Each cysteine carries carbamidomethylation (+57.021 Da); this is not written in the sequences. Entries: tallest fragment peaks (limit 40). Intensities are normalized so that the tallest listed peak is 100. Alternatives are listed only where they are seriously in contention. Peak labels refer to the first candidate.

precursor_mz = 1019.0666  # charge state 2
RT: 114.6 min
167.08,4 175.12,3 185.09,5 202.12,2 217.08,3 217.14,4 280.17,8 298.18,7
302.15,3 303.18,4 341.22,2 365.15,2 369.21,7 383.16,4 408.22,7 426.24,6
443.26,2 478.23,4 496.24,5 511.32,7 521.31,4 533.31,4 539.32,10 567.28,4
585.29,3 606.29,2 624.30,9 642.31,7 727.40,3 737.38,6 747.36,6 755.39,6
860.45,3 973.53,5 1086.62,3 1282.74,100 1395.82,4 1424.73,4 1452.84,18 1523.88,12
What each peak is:
167.08,PS-H2O internal
175.12,y1+
185.09,PS internal
217.08,b2+
280.17,PSL-H2O internal
298.18,PSL internal
303.18,y2+
369.21,PSLA internal
383.16,b4-H2O+
426.24,PSLAG internal
496.24,b5-H2O+
539.32,PSLAGI internal
567.28,b6-H2O+
585.29,b6+
624.30,b7-H2O+
642.31,b7+
727.40,a8+
737.38,b8-H2O+
747.36,y6+
755.39,b8+
860.45,y7+
973.53,y8+
1086.62,y9+
1282.74,y11+
1395.82,y12+
1452.84,y13+
1523.88,y14+
Top hit: SEPSLAGIPVILISVEEQR (prob. 0.99)
Modified residues: none
Error: +1.6 ppm
Bonds covered: 11 of 18
Taxon: Myxococcus xanthus
Order not fixed by the main ion series: S1-E2, P3-L5, P9-V10, S14-E17

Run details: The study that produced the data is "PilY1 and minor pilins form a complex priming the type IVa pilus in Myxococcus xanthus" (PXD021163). The sample comes from Myxococcus xanthus DK 1622. The peptides result from digestion with trypsin. The spectra were recorded on Q Exactive.